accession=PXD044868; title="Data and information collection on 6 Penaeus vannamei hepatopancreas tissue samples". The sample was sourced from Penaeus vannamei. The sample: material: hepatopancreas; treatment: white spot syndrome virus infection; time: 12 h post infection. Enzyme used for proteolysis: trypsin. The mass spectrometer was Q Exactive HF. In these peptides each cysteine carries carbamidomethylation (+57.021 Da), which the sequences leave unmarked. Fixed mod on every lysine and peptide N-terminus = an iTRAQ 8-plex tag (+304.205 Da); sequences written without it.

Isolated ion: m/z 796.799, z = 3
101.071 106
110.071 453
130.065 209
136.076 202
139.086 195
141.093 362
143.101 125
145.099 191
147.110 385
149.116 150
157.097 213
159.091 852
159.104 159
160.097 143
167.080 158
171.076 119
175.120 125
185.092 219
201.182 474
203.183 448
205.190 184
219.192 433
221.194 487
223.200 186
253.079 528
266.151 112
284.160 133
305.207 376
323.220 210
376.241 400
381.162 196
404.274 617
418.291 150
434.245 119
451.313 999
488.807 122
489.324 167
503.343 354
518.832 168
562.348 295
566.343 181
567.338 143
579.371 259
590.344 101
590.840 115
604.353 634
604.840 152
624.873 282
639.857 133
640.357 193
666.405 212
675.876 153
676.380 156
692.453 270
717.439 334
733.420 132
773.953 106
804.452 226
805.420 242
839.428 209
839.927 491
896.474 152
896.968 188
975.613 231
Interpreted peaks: Y immonium at 136.076, y1 at 451.313, b4++ at 518.832, y2 at 566.343, b6++ at 624.873, b9++ at 773.953
Shortlist:
1) KEGLPDLANYLDK: fair, 70%
Observed mass: 2387.375 Da